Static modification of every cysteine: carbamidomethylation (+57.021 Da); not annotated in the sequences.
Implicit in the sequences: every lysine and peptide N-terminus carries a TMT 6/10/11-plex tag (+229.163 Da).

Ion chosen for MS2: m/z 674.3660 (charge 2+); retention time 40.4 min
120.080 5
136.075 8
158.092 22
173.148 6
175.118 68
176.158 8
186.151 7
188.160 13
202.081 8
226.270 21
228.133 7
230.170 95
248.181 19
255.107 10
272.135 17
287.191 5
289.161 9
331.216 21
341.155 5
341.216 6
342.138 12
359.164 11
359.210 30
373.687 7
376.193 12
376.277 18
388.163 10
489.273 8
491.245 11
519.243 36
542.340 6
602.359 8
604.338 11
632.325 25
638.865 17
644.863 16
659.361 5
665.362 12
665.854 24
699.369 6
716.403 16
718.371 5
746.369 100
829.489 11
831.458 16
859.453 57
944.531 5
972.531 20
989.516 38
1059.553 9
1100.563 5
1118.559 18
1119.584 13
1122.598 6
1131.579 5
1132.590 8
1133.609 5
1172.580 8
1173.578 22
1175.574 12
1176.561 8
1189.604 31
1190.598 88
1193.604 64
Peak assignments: 175.118 = y1 +R, 289.161 = y2 +N, 376.193 = y3 +S, 489.273 = y4 +L, 602.359 = y5 +L, 716.403 = y6 +N, 829.489 = y7 +L, 989.516 = y8 +C, 359.210 = b1 +E, 519.243 = b2 +C, 632.325 = b3 +L, 746.369 = b4 +N, 859.453 = b5 +L, 972.531 = b6 +L, 158.092 = y1-NH3, 272.135 = y2-NH3, 359.164 = y3-NH3, 331.216 = a1, 491.245 = a2, 718.371 = a4, 831.458 = a5, 665.362 = precursor-H2O++, 665.854 = precursor-NH3++, 202.081 = int SN, 228.133 = int LN, 341.216 = int LNL, 388.163 = int CLN, 230.170 = whole tag
Matches: {"ECLNLLSNR": 0.99}
Modifications: only the fixed ones
Elemental formula: C53[13C]4H99N16[15N]O18S
Monoisotopic mass: 1346.7179 Da
Precursor mass error: -0.4 ppm
Backbone bonds with an ion: 8 of 8
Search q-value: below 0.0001
Protein: Metaxin-3 (MTX3, Q5HYI7)
Location: 175-183
Organism: Homo sapiens
Precursor neutral mass: 1346.717 Da
Residues the ladder does not order: none

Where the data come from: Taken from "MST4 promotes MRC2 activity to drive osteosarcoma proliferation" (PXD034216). Sample organism: Homo sapiens. Conditions of this sample: strain: SaOS-2; material: osteosarcoma cells; tmt mix: MST4 overexpression and empty vector control, three replicates each. Digestion: trypsin. Spectra from Orbitrap Fusion, fragmentation method HCD.